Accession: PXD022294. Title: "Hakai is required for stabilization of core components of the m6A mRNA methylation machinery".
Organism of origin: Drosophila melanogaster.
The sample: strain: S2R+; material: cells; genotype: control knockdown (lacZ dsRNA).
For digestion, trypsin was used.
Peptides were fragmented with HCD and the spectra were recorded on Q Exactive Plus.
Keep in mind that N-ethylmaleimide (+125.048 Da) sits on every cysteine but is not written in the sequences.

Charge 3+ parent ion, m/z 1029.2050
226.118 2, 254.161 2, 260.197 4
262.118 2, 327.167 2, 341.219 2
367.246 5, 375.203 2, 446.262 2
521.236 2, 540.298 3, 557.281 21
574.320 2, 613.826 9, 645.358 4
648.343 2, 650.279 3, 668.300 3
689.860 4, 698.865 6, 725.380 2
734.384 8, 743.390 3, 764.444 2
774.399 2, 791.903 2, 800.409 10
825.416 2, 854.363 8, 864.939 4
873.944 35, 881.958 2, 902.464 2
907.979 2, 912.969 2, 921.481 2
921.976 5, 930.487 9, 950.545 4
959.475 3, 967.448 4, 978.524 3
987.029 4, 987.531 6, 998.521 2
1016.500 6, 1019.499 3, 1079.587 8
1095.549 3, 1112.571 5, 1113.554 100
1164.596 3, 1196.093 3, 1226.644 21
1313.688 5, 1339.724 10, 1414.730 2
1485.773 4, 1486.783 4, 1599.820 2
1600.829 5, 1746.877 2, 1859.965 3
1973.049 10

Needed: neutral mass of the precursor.
Mass (neutral) 3084.593 Da, computed as (m/z − 1.00728) × 3.

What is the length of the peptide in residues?
29 residues in total.

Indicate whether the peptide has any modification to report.
Yes, the peptide carries deamidation on Q23.

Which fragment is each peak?
260.20  y2+
446.26  y4+
574.32  y5+
645.36  y6+
774.40  y7+
902.46  y8+
959.48  y9+
1016.50  y10+
1113.55  y11+
557.28  y11++
1339.72  y13+
1486.78  y14+
1600.83  y15+
254.16  b2+
367.25  b3+
764.44  b7+
950.55  b9+
1079.59  b10+
540.30  b10++
1226.64  b11+
613.83  b11++
1313.69  b12+
1414.73  b13+
1485.77  b14+
743.39  b14++
1599.82  b15+
800.41  b15++
1746.88  b16+
873.94  b16++
1859.97  b17+
930.49  b17++
1973.05  b18+
987.03  b18++
1095.55  y11-H2O+
648.34  b12-H2O++
698.87  b13-H2O++
734.38  b14-H2O++
791.90  b15-NH3++
864.94  b16-H2O++
921.48  b17-H2O++
921.98  b17-NH3++
978.52  b18-NH3++
226.12  internal PQ
262.12  internal NF
327.17  internal PQT
375.20  internal NFL
987.53  b18++ iso1

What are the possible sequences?
RPIPQTASVEFSTANFLLPGGQQ[+0.9840]AQADLK (confidence 90%); else RPIPQTASVEFSTANFLLPGGQ[+0.9840]QAQADLK (confidence 5%)
These differ only in where the modification sits.

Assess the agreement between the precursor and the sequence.
Theory gives m/z 1029.2033; the error is then +1.7 ppm.